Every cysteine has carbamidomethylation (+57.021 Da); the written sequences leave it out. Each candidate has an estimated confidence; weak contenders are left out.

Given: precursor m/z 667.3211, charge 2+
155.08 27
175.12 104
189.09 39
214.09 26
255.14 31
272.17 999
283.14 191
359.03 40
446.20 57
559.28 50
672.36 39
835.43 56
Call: DTPGQYIATDPR
Reliability: 90%
Chemical formula: C57H88N16O21; Monoisotopic mass: 1332.6310 Da; Intensity explained: 94%; Bonds covered: 4 of 11; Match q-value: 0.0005; Protein: Spliceosome associated factor 3b, subunit 3 130kD spliceosome associated protein (THAPS_35239, B5YNU8); Protein positions: 58-69; Observed mass: 1332.628 Da
Annotation: y1 (175.12), y2 (272.17), y5 (559.28), y7 (835.43), y2-NH3 (255.14), a2 (189.09), internal-PG (155.08), internal-PGQ (283.14), internal-PGQY (446.20)

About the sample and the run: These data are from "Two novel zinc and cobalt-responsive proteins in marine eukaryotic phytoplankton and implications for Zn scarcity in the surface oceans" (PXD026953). Sample details: organism: Thalassiosira pseudonana; strain: CCMP1335; material: whole cells; treatment: cobalt added (no zinc); time: log phase; medium: EDTA-buffered trace metal seawater medium. For digestion, trypsin was used. The instrument in this experiment was Q Exactive.